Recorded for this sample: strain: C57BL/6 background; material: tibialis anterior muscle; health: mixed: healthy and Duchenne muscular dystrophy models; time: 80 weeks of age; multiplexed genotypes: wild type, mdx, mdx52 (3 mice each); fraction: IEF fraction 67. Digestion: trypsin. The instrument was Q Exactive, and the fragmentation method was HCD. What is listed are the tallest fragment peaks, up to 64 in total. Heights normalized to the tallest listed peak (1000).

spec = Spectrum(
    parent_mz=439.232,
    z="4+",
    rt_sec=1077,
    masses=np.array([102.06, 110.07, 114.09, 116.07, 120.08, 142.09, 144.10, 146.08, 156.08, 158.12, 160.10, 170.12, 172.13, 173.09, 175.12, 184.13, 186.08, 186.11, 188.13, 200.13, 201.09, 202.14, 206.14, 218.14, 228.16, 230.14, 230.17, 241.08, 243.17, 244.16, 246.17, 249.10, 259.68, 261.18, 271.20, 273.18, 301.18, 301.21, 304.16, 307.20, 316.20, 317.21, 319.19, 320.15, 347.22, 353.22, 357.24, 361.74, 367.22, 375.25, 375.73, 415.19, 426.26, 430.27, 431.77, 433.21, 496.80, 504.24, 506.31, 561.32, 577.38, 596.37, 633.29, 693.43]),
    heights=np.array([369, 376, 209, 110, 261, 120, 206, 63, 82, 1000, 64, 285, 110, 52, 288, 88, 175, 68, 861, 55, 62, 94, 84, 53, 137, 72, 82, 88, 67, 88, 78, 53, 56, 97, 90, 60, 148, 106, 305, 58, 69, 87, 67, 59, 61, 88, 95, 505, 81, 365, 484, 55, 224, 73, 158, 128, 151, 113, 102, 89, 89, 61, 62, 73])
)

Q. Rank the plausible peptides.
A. (+229.16)-RVQHELEEAEER, 99%

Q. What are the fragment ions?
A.
102.06	imm. E
110.07	imm. H
175.12	y1+
230.17	cleaved tag
243.17	b2++
304.16	y2+
307.20	b3++
367.22	b4-NH3++
375.73	b4++
415.19	y3-H2O+
433.21	y3+
496.80	b6++
504.24	y4+
561.32	b7++
596.37	b3-NH3+
633.29	y5+